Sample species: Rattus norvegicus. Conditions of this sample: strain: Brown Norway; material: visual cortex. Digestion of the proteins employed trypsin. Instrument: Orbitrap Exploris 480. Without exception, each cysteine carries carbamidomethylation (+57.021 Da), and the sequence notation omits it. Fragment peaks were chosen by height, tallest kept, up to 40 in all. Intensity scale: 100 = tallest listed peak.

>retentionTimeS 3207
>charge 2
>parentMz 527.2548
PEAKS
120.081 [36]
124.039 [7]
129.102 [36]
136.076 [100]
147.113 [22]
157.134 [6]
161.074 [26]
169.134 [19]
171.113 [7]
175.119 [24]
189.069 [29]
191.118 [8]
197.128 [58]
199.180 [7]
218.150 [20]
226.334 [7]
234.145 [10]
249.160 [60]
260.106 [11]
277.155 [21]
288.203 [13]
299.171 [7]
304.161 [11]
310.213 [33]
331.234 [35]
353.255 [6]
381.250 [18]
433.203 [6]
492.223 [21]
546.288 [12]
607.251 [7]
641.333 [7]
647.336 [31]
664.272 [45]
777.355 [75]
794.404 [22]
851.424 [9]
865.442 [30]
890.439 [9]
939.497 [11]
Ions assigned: y1 = 175.12, y2 = 304.16, y3 = 433.20, y4 = 546.29, y5 = 647.34, y6 = 794.40, y7 = 865.44, b2 = 189.07, b3 = 260.11, a2 = 161.07, Imm-F = 120.08
Best hit: GMAFTLEER - 0.85
Modified residues: none
Formula: C45H72N12O15S
Error: -1.0 ppm
Cleavages seen: 7 of 8
Neutral mass: 1052.495 Da